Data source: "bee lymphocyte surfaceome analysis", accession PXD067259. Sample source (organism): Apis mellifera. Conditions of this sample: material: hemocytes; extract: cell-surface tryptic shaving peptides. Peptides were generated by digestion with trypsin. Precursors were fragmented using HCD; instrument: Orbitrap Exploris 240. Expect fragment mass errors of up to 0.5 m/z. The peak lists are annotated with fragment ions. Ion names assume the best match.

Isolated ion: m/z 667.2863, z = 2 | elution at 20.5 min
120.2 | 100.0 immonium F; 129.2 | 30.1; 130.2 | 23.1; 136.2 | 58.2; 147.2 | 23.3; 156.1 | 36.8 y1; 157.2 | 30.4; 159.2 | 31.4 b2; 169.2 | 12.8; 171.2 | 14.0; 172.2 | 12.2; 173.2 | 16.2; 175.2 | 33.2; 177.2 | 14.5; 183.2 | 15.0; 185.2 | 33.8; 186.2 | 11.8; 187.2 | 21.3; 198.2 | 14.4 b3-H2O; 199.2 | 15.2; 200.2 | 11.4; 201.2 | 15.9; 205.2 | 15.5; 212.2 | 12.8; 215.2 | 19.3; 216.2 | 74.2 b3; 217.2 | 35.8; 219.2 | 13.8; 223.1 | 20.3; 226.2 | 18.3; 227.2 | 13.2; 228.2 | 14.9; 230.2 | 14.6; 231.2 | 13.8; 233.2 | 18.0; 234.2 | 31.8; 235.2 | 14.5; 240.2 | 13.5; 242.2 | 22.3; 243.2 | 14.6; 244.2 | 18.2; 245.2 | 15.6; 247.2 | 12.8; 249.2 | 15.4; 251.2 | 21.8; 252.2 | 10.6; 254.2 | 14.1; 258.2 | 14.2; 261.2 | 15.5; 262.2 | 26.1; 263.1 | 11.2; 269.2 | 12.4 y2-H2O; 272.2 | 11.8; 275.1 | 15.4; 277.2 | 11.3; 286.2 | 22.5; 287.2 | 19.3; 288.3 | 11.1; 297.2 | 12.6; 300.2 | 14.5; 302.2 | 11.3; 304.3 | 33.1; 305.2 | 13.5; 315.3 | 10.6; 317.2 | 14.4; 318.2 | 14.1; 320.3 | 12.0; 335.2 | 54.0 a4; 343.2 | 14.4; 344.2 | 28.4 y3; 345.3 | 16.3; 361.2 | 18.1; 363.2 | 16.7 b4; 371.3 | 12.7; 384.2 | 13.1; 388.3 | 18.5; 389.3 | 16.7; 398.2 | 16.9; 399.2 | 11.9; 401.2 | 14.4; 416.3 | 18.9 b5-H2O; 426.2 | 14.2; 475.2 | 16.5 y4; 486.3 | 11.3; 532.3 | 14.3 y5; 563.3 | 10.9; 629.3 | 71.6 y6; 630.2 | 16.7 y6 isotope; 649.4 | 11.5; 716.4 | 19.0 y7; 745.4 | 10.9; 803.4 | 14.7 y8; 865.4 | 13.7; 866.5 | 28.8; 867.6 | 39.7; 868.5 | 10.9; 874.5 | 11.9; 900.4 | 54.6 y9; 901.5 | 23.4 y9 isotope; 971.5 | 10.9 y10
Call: TGGFAPSSPGMGMH (99%)
Chemical formula: C56H84N16O18S2 | Calculated monoisotopic mass: 1332.5591 Da | Error: -0.8 ppm | Bond coverage: 11 of 13 | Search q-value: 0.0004 | Organism: Apis mellifera | Measured neutral mass: 1332.558 Da | Residues the ladder does not order: T1-G2, G12-M13